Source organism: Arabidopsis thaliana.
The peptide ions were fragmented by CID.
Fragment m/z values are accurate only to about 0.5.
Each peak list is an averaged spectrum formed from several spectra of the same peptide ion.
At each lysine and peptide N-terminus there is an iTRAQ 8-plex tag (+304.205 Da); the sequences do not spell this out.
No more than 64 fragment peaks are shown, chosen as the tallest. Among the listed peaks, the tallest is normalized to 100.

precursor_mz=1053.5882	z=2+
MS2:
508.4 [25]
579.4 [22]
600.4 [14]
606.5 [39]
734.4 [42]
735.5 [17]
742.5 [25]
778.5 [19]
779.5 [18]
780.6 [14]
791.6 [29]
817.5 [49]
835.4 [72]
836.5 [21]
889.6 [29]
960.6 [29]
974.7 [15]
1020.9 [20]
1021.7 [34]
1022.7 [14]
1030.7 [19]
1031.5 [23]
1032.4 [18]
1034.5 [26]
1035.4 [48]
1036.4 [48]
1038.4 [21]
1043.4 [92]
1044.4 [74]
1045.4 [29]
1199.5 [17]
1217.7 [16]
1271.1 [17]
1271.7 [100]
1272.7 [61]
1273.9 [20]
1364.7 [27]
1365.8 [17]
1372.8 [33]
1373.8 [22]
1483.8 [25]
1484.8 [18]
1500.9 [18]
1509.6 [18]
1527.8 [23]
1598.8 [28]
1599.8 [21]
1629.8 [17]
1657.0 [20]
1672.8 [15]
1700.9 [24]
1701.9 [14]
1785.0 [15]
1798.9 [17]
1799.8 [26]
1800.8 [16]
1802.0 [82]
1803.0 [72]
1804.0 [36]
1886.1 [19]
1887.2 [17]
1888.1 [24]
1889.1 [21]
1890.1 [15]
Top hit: TAEQTPLTAFYAGK - 0.99
Modifications: only the fixed ones
Formula: C82[13C]14H152N22[15N]2O28
Calculated monoisotopic mass: 2105.1618 Da
Explained intensity: 44%
Source protein: Aldehyde dehydrogenase family 2 member B4, mitochondrial (ALDH2B4, Q9SU63)
Residues: 230-243
Order taken from the database: P6-T8, G13-K14
Fragment annotation: 508.4 -> y2+ | 579.4 -> y3+ | 742.5 -> y4+ | 889.6 -> y5+ | 960.6 -> y6+ | 1271.7 -> y9+ | 1372.8 -> y10+ | 1500.9 -> y11+ | 1629.8 -> y12+ | 1700.9 -> y13+ | 606.5 -> b3+ | 734.4 -> b4+ | 835.4 -> b5+ | 1217.7 -> b9+ | 1364.7 -> b10+ | 1527.8 -> b11+ | 1598.8 -> b12+ | 1483.8 -> y11-NH3+ | 817.5 -> b5-H2O+ | 735.5 -> b4+ isotope | 836.5 -> b5+ isotope | 1272.7 -> y9+ isotope | 1365.8 -> b10+ isotope | 1373.8 -> y10+ isotope | 1484.8 -> y11-NH3+ isotope | 1599.8 -> b12+ isotope | 1701.9 -> y13+ isotope